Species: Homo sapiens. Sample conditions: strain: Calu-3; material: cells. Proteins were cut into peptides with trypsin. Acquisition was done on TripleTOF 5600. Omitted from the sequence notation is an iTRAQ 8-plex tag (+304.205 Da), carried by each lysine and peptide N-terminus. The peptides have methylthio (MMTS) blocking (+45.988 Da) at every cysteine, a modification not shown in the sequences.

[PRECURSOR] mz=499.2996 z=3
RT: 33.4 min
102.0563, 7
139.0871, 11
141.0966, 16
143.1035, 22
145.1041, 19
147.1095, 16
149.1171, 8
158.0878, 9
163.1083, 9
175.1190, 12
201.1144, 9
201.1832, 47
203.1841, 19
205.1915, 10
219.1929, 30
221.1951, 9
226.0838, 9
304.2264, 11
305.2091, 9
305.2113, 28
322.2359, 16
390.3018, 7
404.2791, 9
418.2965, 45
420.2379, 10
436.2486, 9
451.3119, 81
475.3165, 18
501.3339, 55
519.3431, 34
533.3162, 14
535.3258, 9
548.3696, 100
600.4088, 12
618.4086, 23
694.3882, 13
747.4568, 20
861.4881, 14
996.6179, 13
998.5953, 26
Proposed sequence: LTVENSPK
Estimated probability: 0.90
PTMs: only the fixed ones
Chemical formula: C52[13C]14H114N16[15N]2O20
Intensity explained: 51%
Bond coverage: 7 of 7
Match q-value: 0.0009
Organism: Homo sapiens
Measured neutral mass: 1494.877 Da
Peaks accounted for: y_1+ (451.3119) | y_2+ (548.3696) | b_1+ (418.2965) | b_2+ (519.3431) | b_3+ (618.4086) | b_4+ (747.4568) | b_5+ (861.4881) | b_2-H2O+ (501.3339) | b_3-H2O+ (600.4088) | a_1+ (390.3018) | imm. E (102.0563) | intact tag (305.2113)